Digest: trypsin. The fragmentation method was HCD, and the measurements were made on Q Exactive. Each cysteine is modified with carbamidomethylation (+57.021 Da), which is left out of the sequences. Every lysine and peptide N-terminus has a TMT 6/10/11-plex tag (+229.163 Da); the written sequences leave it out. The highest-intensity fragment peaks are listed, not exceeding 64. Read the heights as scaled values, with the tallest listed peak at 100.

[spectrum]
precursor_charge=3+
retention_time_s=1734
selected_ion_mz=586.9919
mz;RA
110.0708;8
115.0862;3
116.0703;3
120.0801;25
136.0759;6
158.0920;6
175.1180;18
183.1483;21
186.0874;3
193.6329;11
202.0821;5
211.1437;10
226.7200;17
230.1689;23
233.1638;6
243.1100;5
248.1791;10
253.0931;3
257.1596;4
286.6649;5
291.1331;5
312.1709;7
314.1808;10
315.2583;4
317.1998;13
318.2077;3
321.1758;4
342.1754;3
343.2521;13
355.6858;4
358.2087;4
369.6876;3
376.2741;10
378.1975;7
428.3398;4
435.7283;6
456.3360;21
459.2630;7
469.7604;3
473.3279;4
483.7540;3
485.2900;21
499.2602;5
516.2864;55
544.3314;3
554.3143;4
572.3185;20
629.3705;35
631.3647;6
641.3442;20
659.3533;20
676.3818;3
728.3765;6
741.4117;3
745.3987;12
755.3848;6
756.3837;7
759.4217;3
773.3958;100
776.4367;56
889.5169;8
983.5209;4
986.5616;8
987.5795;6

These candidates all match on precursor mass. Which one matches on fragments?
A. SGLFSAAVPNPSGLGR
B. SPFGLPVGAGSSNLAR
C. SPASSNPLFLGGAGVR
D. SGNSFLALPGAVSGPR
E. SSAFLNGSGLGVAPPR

Candidate C, SPASSNPLFLGGAGVR. The number of matched b and y ions is 2 for A, 2 for B, 13 for C, 2 for D and 2 for E.

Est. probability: 99%
Matched peaks: Imm-F (120.0801), y1-NH3 (158.0920), y1 (175.1180), internal PL-CO (183.1483), internal GGA (186.0874), internal SN (202.0821), internal PL (211.1437), cleaved tag (230.1689), internal GGAG (243.1100), y2-NH3 (257.1596), y3-NH3 (314.1808), b1 (317.1998), b1 13C (318.2077), internal PLF (358.2087), y5 (459.2630), b3 (485.2900), y6-NH3 (499.2602), y6 (516.2864), a4 (544.3314), b4-H2O (554.3143), b4 (572.3185), y7 (629.3705), a5 (631.3647), b5-H2O (641.3442), b5 (659.3533), a6 (745.3987), b6-H2O (755.3848), b6 (773.3958), y8 (776.4367), y9 (889.5169), b8 (983.5209), y10 (986.5616), y10 13C (987.5795)